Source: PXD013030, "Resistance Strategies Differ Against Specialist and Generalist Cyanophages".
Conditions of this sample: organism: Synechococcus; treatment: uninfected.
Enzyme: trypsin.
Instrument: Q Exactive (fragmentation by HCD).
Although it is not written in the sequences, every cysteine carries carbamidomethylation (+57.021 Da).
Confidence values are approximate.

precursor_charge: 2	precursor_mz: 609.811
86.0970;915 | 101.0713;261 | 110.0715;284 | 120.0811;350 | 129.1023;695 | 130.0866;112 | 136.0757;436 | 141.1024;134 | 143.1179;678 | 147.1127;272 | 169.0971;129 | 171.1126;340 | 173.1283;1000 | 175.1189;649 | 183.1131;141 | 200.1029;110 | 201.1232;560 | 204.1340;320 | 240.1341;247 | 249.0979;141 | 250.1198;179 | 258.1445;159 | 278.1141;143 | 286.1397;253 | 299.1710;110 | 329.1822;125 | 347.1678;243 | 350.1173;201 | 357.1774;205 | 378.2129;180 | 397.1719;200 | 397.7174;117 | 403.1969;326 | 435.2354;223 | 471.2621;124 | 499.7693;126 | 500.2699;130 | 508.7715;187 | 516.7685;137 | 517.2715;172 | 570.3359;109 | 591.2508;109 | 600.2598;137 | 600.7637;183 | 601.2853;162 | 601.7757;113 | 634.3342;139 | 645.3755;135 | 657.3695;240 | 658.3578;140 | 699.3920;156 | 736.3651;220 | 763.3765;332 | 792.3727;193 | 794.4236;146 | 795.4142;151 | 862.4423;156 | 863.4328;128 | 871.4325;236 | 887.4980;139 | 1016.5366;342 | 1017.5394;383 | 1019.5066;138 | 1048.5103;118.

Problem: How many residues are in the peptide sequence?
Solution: Length: 11 residues.

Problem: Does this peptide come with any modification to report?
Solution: Yes, the following: oxidation on M8.

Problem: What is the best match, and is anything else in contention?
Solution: VADAVEAM(ox)QLR
Confidence: 0.99
Runners-up: nothing close

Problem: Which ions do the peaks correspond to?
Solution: 86.0970 -> Imm-L/I, 143.1179 -> a(2), 175.1189 -> y(1), 171.1126 -> b(2), 763.3765 -> y(6), 101.0713 -> Imm-Q, 286.1397 -> b(3), 357.1774 -> b(4), 258.1445 -> a(3), 862.4423 -> y(7), 634.3342 -> y(5), 329.1822 -> a(4), 1048.5103 -> y(9), 570.3359 -> y(5)-CH4SO

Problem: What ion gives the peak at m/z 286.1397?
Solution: That's b(3) at m/z 286.1397, in other words the first 3 residues (VAD), charge 1+.

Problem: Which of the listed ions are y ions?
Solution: y1, y5, y6, y7 and y9.

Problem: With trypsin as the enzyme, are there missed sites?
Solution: No site was missed.